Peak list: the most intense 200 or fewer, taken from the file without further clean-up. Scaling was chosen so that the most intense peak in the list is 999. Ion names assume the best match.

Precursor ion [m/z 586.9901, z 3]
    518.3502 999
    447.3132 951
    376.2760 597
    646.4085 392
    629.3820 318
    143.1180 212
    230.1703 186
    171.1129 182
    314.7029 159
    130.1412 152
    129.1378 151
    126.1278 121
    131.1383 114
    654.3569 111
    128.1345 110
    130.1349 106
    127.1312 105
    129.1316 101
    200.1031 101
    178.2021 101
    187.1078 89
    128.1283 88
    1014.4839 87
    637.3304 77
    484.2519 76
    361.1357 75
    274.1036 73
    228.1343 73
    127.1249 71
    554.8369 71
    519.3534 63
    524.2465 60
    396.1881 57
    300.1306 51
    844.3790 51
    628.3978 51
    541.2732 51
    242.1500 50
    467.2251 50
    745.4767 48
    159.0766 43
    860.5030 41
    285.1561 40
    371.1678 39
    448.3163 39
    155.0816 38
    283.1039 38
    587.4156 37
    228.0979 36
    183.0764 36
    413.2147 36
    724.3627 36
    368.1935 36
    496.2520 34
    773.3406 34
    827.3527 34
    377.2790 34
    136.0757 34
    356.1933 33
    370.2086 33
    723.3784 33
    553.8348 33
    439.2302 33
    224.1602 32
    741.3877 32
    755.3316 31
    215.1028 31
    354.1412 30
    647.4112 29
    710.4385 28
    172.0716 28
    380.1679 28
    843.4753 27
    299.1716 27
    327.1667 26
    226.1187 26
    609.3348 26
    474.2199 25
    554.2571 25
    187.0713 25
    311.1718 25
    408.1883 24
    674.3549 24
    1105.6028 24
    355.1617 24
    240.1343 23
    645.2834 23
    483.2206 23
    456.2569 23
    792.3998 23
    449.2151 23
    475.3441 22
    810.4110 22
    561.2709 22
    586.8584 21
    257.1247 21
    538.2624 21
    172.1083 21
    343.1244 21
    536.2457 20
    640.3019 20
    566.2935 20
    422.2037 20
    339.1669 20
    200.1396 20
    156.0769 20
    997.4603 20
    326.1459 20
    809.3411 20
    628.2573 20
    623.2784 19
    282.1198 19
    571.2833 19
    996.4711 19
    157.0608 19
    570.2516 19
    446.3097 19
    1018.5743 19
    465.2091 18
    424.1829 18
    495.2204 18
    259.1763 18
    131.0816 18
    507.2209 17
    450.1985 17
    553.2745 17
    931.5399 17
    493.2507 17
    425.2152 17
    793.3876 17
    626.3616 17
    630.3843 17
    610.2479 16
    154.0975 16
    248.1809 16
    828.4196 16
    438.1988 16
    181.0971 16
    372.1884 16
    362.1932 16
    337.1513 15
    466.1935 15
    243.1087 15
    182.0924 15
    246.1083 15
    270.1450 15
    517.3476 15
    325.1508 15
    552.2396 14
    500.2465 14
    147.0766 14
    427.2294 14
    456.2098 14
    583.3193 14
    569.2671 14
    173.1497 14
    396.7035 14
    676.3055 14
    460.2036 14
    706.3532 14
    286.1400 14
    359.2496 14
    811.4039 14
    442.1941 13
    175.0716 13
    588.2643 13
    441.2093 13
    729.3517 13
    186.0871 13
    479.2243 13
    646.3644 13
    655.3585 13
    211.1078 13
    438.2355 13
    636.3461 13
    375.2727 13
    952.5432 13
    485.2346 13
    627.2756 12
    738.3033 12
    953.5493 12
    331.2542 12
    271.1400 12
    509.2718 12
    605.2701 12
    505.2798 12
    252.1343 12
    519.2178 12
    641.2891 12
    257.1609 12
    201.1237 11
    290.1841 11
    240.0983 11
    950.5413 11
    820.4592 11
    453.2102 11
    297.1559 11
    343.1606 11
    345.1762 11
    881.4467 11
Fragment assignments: 376.28 y(1), 447.31 y(2), 224.16 y(2)(2+), 518.35 y(3), 646.41 y(4), 745.48 y(5), 860.50 y(6), 931.54 y(7), 1018.57 y(8), 1105.60 y(9), 171.11 b(2), 242.15 b(3), 370.21 b(4), 427.23 b(5), 541.27 b(6), 654.36 b(7), 741.39 b(8), 828.42 b(9), 1014.48 b(11), 359.25 y(1)-17, 628.40 y(4)-18, 629.38 y(4)-17, 843.48 y(6)-17, 524.25 b(6)-17, 636.35 b(7)-18, 637.33 b(7)-17, 723.38 b(8)-18, 724.36 b(8)-17, 810.41 b(9)-18, 881.45 b(10)-18, 996.47 b(11)-18, 997.46 b(11)-17, 143.12 a(2), 626.36 a(7), 131.08 internal SA-28, 147.08 internal SS-28, 157.06 internal SS-18, 159.08 internal SA, 172.07 internal GN, 172.11 internal AQ-28, 175.07 internal SS, 186.09 internal QG, 187.07 internal AD, 187.11 internal DV-28, 200.10 internal AQ, 200.14 internal NL-28, 201.12 internal LS, 215.10 internal DV, 228.10 internal SSA-18, 228.13 internal NL, 246.11 internal SSA, 257.12 internal AQG, 271.14 internal QAA, 274.10 internal SAD, 285.16 internal GNL, 286.14 internal ADV, 299.17 internal VAQ, 300.13 internal QGN, 343.16 internal DVQ, 356.19 internal VAQG, 361.14 internal SSAD, 371.17 internal AQGN, 372.19 internal GNLS, 413.21 internal QGNL, 230.17 intact tag, 126.13 reporter, 127.12 reporter, 127.13 reporter, 128.13 reporter, 128.13 reporter, 129.13 reporter, 129.14 reporter, 130.13 reporter, 130.14 reporter, 131.14 reporter, 377.28 y(1) isotope, 448.32 y(2) isotope, 519.35 y(3) isotope, 630.38 y(4)-17 isotope, 647.41 y(4) isotope, 655.36 b(7) isotope
Interpretation: AVAQGNLSSADVQAAK[TMT6plex]
Probability: 0.98
Modified residues: a TMT 6/10/11-plex tag on K16
Formula: C71[13C]4H128N21[15N]O26
Backbone bonds with an ion: 14 of 15
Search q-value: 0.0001
From protein: Cytochrome b-c1 complex subunit 2, mitochondrial (Uqcrc2, Q9DB77)
Position in protein: 360-375
Species: Mus musculus
Order taken from the database: A1-V2

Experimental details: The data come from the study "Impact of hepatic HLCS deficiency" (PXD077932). organism=Mus musculus. The sample: run type: fraction series; material: liver; genotype: Hlcs floxed; time: 24 h fasted; tmt mix: eGFP-injected control and iCre-injected Hlcs liver knockout; fraction: 4. Peptides were produced with trypsin as the protease. Peptides were fragmented with HCD and the spectra were recorded on Orbitrap Fusion Lumos.